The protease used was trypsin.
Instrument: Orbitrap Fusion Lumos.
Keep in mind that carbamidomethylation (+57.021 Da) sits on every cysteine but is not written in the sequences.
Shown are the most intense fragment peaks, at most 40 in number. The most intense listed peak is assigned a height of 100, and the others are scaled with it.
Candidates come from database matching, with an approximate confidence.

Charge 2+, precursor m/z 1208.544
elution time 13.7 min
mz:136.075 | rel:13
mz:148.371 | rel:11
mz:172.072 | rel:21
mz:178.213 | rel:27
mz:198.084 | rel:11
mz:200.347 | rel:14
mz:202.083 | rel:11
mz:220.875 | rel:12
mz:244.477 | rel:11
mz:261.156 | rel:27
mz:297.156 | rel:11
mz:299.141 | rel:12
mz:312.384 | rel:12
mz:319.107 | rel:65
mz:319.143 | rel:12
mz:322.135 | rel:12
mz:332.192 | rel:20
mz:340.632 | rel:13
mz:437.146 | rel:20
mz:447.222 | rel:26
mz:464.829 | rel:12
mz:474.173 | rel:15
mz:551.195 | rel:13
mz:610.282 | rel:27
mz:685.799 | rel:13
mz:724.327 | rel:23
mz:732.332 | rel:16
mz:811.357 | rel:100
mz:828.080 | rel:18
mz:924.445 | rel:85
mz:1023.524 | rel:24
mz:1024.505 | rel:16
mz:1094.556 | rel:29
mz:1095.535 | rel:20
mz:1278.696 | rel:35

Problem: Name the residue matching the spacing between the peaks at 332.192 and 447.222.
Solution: Taking the difference yields 115.030, in agreement with aspartate (D), residue mass 115.027.

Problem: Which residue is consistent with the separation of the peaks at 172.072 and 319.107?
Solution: A difference of 147.035 is observed; it matches methionine (M) with oxidation, residue mass 147.035.

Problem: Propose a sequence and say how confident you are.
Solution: {"GNM(+15.99)YYENSYALAVLSNYDANK": "99%"}

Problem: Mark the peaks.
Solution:
  136.075 imm. Y
  172.072 b2
  202.083 internal NS
  261.156 y2
  319.107 b3
  332.192 y3
  447.222 y4
  474.173 internal M(+15.99)YY
  610.282 y5
  724.327 y6
  811.357 y7
  924.445 y8
  1023.524 y9
  1094.556 y10

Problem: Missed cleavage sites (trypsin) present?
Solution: Missed cleavages: none.

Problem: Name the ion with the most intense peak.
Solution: m/z 811.357 is y7: the last 7 residues (SNYDANK), charge 1+.

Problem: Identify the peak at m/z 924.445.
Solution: Peak m/z 924.445 -> y8: the last 8 residues (LSNYDANK), charge 1+.

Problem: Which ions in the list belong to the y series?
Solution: y2, y3, y4, y5, y6, y7, y8, y9 and y10.